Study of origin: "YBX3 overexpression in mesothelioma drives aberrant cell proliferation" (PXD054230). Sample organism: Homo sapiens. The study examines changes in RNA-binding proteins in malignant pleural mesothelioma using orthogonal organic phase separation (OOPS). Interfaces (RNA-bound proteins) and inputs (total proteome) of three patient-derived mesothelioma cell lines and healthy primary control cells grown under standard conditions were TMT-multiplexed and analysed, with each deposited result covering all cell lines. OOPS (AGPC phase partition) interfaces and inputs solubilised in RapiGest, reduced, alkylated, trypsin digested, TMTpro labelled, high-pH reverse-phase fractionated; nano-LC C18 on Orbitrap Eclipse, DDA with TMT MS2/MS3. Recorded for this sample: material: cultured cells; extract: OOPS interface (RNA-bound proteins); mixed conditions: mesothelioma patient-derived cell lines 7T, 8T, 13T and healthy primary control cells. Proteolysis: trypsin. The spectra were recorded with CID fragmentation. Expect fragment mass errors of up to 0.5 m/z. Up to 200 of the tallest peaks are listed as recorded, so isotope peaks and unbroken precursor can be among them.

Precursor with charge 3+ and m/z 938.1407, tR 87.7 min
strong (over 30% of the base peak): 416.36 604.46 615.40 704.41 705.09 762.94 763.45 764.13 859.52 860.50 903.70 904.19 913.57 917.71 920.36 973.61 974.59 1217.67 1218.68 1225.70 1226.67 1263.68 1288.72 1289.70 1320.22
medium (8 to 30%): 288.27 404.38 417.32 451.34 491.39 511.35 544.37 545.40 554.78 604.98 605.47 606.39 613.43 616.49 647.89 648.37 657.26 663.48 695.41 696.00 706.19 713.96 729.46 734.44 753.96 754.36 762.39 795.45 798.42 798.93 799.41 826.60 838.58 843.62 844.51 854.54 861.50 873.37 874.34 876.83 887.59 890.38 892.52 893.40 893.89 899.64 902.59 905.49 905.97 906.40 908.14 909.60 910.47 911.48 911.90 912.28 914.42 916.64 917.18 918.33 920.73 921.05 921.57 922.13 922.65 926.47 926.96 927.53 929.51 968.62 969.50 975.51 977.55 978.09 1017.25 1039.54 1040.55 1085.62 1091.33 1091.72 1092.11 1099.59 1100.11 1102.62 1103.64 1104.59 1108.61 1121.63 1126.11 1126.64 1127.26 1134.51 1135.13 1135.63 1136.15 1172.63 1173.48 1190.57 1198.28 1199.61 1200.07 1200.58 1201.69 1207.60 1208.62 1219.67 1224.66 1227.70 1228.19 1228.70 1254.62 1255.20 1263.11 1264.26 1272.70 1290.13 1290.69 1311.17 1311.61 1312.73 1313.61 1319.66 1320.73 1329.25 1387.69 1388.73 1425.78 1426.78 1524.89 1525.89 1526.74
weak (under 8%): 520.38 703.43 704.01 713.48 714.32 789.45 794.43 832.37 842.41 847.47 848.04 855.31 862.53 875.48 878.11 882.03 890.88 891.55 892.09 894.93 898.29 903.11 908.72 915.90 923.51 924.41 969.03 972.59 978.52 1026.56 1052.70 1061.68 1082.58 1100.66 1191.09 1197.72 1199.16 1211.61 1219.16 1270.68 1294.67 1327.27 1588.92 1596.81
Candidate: [+304.2071]-VSN[+0.9840]GAGTM[+15.9949]SVSLVADENPFAQGALR (fairly confident, 95%)
Calculated mass: 2811.4034 Da
Mass error: -1.1 ppm
Share of listed intensity explained: 31%
Bonds covered: 20 of 24
Organism: Bos taurus
Interpreted peaks: y8 = 859.52 | y9 = 973.61 | b10 = 1225.70 | b12-H2O++ = 704.41 | b13++ = 762.94 | b10 13C = 1226.67 | y11 = 1217.67 | y12 = 1288.72 | y4 = 416.36 | y11 13C = 1218.68 | y6 = 615.40 | b16++ = 920.36 | b13 13C = 1525.89 | b13 = 1524.89 | y5 = 544.37 | b12 = 1425.78 | b12 13C = 1426.78 | y10 = 1102.62 | b1 = 404.38 | y6 13C = 616.49 | b9-H2O = 1108.61 | b9 = 1126.64 | b5 = 734.44 | b8 = 1039.54 | b20++ = 1135.13 | b7 = 892.52 | b3 = 606.39 | y17++ = 887.59 | b19++ = 1099.59 | b17++ = 977.55 | y10-NH3 = 1085.62 | y4 13C = 417.32 | b11 = 1312.73 | y13 = 1387.69 | b2 = 491.39 | b4 = 663.48 | y2 = 288.27 | b8 13C = 1040.55 | b11 13C = 1313.61 | b12++ = 713.48 | a10 = 1197.72 | b14-H2O++ = 789.45 | b11-H2O = 1294.67 | y12-H2O = 1270.68 | y15++ = 794.43